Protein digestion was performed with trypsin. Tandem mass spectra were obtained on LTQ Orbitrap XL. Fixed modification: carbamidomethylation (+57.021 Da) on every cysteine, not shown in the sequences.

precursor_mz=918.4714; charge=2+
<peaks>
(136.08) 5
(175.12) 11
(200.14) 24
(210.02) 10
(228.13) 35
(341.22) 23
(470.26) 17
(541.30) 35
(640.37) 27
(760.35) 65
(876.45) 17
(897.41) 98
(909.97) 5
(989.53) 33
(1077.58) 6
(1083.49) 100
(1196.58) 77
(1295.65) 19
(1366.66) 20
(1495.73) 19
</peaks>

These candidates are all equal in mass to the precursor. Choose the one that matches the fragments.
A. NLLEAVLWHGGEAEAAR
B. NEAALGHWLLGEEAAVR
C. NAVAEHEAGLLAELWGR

The answer is NLLEAVLWHGGEAEAAR, option A.

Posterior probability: 99%
Peak identities:
y1+ 175.12
y8+ 760.35
y9+ 897.41
y10+ 1083.49
y11+ 1196.58
y12+ 1295.65
y14+ 1495.73
b2+ 228.13
b3+ 341.22
b4+ 470.26
b5+ 541.30
b6+ 640.37
a2+ 200.14